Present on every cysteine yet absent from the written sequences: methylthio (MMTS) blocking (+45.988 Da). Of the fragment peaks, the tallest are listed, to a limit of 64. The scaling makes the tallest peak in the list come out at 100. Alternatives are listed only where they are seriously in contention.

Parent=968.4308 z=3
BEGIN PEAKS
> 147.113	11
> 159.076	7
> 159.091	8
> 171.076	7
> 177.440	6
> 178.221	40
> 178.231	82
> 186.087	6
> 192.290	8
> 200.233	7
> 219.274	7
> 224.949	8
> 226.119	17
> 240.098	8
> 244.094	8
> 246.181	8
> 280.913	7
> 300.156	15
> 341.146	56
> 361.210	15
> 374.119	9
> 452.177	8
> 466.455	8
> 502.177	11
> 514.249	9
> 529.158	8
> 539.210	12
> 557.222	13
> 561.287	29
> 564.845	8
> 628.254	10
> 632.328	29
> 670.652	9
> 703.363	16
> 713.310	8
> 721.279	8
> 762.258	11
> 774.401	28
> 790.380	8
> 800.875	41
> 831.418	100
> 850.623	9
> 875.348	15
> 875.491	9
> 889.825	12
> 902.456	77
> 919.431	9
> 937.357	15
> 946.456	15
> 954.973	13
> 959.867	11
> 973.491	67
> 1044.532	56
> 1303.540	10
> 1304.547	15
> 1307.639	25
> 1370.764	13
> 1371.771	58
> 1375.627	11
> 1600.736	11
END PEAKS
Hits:
* GADEEMELEGLEPQDSEAAAGAAAAEDVK (almost certain, 99%)
Mods: none
Molecular formula: C118H187N31O52S
Protein's organism: Mus musculus
Residues the ladder does not order: G1-D3, M6-E7, E9-E12, P13-Q14, D15-E17, A25-E26
Labelled peaks:
| m/z | ion |
|---|---|
| 147.113 | y1 |
| 246.181 | y2 |
| 361.210 | y3 |
| 561.287 | y5 |
| 632.328 | y6 |
| 703.363 | y7 |
| 774.401 | y8 |
| 831.418 | y9 |
| 902.456 | y10 |
| 973.491 | y11 |
| 1044.532 | y12 |
| 1375.627 | y15 |
| 1600.736 | y17 |
| 800.875 | y17^2 |
| 244.094 | b3 |
| 502.177 | b5 |
| 762.258 | b7 |
| 875.348 | b8 |
| 1303.540 | b12 |
| 514.249 | y12-NH3^2 |
| 226.119 | int(PQ) |
| 300.156 | int(LEG) |
| 341.146 | int(PQD) |
| 374.119 | int(DEE) |
| 557.222 | int(PQDSE) |
| 628.254 | int(PQDSEA) |

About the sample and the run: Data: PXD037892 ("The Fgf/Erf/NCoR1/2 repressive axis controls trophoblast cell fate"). The sample under study is from Mus musculus. Recorded for this sample: strain: TSGFP trophoblast stem cell line; material: trophoblast stem cells; genotype: Tbl1x-3xFlag overexpression; treatment: PD0325901; dose: 3 µM; extract: anti-FLAG co-immunoprecipitation of nuclear extract, on-bead digest; method: Orbitrap Fusion Lumos. Proteins were subjected to digestion with trypsin. Frag. method: HCD.